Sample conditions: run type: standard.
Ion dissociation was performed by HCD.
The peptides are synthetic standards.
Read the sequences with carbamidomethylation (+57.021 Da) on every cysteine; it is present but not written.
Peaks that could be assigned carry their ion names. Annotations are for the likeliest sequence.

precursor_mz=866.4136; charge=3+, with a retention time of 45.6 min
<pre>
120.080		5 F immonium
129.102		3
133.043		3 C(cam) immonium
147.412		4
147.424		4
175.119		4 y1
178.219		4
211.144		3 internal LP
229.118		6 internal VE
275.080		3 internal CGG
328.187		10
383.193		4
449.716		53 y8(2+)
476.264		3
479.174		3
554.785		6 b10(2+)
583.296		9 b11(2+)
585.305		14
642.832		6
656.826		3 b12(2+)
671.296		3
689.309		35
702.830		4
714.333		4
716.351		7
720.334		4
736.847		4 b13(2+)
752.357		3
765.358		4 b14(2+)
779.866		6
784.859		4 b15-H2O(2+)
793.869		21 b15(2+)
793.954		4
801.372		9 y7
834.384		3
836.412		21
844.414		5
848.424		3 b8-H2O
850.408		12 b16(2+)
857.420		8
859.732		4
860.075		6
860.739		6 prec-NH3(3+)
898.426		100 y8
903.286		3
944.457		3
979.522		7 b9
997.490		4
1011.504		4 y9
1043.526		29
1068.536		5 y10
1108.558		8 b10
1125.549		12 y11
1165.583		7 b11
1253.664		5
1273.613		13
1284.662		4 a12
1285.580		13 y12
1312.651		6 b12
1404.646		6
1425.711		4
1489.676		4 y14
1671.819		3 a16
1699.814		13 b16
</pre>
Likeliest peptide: PAPREDSLLEGFCGGLPPVEEGDR (90%)
Chemical formula: C111H173N31O39S
Calculated monoisotopic mass: 2596.2228 Da
Precursor error: -1.5 ppm
Share of listed intensity explained: 59%
Cleavages seen: 10 of 23
Stretches of unproven order: P1-L9, P18-D23